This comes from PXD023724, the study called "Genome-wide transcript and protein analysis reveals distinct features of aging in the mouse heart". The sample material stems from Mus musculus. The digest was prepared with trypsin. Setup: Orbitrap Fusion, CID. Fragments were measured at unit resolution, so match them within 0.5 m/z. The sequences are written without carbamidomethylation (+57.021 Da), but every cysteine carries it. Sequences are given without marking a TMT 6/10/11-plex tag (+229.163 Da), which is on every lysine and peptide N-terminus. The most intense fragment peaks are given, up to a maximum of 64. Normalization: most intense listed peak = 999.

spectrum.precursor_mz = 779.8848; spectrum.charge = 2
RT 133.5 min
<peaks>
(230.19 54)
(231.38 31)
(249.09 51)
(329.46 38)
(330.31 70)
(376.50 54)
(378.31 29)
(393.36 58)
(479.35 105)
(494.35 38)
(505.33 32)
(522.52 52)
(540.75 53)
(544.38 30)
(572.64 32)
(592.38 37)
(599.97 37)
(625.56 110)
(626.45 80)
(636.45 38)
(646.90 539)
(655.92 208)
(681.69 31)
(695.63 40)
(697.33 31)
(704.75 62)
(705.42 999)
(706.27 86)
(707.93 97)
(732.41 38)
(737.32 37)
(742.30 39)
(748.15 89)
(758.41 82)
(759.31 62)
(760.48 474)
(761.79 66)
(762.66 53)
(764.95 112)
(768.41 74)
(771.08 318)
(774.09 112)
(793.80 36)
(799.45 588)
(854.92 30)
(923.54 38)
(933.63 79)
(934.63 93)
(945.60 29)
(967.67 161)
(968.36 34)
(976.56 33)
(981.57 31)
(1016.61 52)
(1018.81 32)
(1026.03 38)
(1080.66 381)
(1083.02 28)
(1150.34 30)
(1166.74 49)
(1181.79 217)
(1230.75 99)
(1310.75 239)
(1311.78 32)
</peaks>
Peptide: YEGGYPALTEVM
Match confidence: confident
Modifications: only the fixed ones | Elemental formula: C68[13C]4H108N13[15N]O22S | Source protein: Protein NipSnap homolog 2 (Nipsnap2, O55126) | Residues: 125-136 | Organism: Mus musculus | Neutral mass: 1557.755 Da | Residues whose order the peaks leave open: E2-G4, P6-A7, V11-M12
Peaks accounted for: [(249.09, "y2"), (378.31, "y3"), (393.36, "b1"), (479.35, "y4"), (494.35, "a2"), (592.38, "y5"), (636.45, "b4"), (760.48, "y7"), (771.08, "precursor-H2O(2+)"), (799.45, "b5"), (923.54, "y8"), (967.67, "b7"), (1080.66, "b8"), (1166.74, "y11"), (1181.79, "b9"), (1310.75, "b10"), (1311.78, "b10+i")]